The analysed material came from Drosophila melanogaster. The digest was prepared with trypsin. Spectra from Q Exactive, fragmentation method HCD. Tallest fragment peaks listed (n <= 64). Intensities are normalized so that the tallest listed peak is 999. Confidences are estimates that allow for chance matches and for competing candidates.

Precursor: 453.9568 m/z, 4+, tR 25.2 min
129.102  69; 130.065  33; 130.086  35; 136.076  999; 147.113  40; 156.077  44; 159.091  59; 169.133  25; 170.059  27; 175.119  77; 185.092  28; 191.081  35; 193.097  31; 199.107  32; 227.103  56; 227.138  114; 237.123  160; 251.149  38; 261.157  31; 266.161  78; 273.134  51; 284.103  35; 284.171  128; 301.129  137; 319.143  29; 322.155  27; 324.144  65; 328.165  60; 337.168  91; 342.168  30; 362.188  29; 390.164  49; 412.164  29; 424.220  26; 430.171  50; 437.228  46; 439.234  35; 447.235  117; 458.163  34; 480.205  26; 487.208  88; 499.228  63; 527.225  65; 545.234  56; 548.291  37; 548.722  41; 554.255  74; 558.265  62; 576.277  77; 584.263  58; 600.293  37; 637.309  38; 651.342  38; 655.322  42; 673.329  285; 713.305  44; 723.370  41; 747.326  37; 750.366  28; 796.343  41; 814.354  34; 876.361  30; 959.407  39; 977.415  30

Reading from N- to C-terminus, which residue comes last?
Lysine (K)

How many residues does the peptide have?
13 amino acid residues.

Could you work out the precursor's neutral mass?
Evaluating 4 × (m/z − 1.00728) gives 1811.798 Da.

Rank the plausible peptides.
YWHLM[Oxidation]ETYPEYHK (0.95)

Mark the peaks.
[(147.113, "y1"), (284.171, "y2"), (447.235, "y3"), (576.277, "y4"), (673.329, "y5"), (337.168, "y5^2"), (487.208, "b3"), (600.293, "b4"), (747.326, "b5"), (876.361, "b6"), (977.415, "b7"), (129.102, "y1-H2O"), (130.086, "y1-NH3"), (266.161, "y2-H2O"), (558.265, "y4-H2O"), (655.322, "y5-H2O"), (328.165, "y5-H2O^2"), (959.407, "b7-H2O"), (480.205, "b7-H2O^2"), (322.155, "a2"), (199.107, "int. PE-CO"), (227.103, "int. PE"), (251.149, "int. HL"), (273.134, "int. YH-CO"), (301.129, "int. YH"), (324.144, "int. WH"), (390.164, "int. YPE"), (430.171, "int. EYH"), (437.228, "int. WHL"), (527.225, "int. HLM[Oxidation]E"), (584.263, "int. WHLM[Oxidation]"), (136.076, "imm. Y"), (159.091, "imm. W")]

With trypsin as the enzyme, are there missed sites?
It has none.

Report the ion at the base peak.
The peak at m/z 136.076 is imm. Y: the immonium ion of tyrosine.

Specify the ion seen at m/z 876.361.
For m/z 876.361, the assignment is b6: the first 6 residues (YWHLME), charge 1+.

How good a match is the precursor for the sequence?
The error is +0.2 ppm relative to the theoretical m/z of 453.9567.